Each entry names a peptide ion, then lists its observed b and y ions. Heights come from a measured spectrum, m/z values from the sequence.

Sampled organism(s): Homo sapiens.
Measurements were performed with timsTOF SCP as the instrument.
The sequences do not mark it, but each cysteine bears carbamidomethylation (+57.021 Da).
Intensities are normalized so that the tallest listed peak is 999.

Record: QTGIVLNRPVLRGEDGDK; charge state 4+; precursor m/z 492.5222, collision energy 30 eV
262.140 357 y2
319.161 662 y3
388.680 702 y7^2+
434.188 447 y4
494.757 479 y9^2+
499.287 528 b5
543.283 516 y10^2+
612.372 296 b6
620.252 370 y6
674.415 487 b12^2+
678.355 520 y12^2+
734.897 999 y13^2+
784.431 394 y14^2+
869.484 353 y16^2+
889.437 256 y8
1085.559 146 y10

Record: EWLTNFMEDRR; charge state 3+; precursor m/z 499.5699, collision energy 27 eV
331.220 284 y2
353.669 364 y5^2+
427.203 268 y6^2+
484.224 472 y7^2+
534.748 631 y8^2+
575.290 318 y4
591.290 999 y9^2+
706.330 293 y5
1068.489 401 y8

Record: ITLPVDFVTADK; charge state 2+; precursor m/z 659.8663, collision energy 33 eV
215.139 658 b2
262.140 696 y2
328.223 586 b3
333.177 896 y3
425.276 599 b4
434.225 857 y4
524.344 419 b5
533.293 432 y5
680.361 999 y6
795.388 122 y7
894.457 548 y8
991.509 580 y9
1104.594 909 y10
1205.641 574 y11

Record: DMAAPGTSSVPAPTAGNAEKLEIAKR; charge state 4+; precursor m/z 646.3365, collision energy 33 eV
318.112 773 b3
374.251 999 y3
586.343 860 y10^2+
731.303 356 b8
749.423 547 y14^2+
833.468 452 y16^2+
917.403 426 b10

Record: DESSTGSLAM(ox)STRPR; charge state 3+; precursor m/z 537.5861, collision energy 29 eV
245.077 506 b2
382.198 999 y6^2+
517.774 574 y9^2+
546.285 709 y10^2+
596.809 647 y11^2+
616.353 80 y5
640.325 691 y12^2+
683.841 715 y13^2+

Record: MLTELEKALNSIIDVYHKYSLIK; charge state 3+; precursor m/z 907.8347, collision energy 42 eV
346.180 866 b3
373.281 773 y3
444.769 983 y7^2+
475.222 726 b4
588.306 445 b5
633.348 976 y10^2+
689.890 999 y11^2+
717.349 531 b6
751.471 382 y6
845.444 593 b7
846.970 827 y14^2+
888.530 609 y7
1003.078 406 y17^2+
1051.594 211 y8
1131.596 570 b19^2+
1150.662 343 y9
1288.196 507 b22^2+

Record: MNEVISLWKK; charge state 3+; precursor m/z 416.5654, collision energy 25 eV
275.208 999 y2
375.133 615 b3
461.287 893 y3
574.371 557 y4
661.403 817 y5
774.487 634 y6

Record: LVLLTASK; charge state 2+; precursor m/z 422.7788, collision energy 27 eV
234.145 449 y2
305.182 273 y3
406.230 285 y4
519.314 663 y5
632.398 999 y6
731.466 449 y7

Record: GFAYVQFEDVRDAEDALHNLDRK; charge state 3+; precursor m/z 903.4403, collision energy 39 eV
276.134 470 b3
303.214 395 y2
391.717 999 y6^2+
418.241 566 y3
439.198 593 b4
483.778 443 y8^2+
538.266 646 b5
541.291 593 y9^2+
645.368 460 y5
666.325 507 b6
782.427 342 y6
826.429 646 y14^2+
871.886 507 b15^2+
883.943 283 y15^2+
942.436 449 b8
966.548 251 y8
1021.998 342 y17^2+
1086.027 326 y18^2+
1135.562 679 y19^2+
1217.093 363 y20^2+

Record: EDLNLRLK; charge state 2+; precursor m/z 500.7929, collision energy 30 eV
245.077 999 b2
260.197 511 y2
358.161 826 b3
416.298 977 y3
529.382 736 y4
643.425 668 y5
741.389 721 b6
756.509 804 y6
871.536 586 y7

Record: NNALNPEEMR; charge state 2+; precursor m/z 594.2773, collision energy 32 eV
229.093 573 b2
300.130 477 b3
624.310 427 b6
661.297 780 y5
775.340 713 y6
882.395 410 b8
888.424 999 y7
959.461 348 y8

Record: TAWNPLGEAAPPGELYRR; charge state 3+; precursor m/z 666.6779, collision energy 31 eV
359.171 447 b3
473.214 723 b4
494.272 820 y8^2+
529.791 73 y9^2+
565.309 779 y10^2+
629.831 715 y11^2+
658.341 999 y12^2+
714.883 779 y13^2+
740.373 682 b7
763.410 983 y14^2+
820.431 820 y15^2+
912.457 292 b17^2+
913.471 934 y16^2+
948.989 593 y17^2+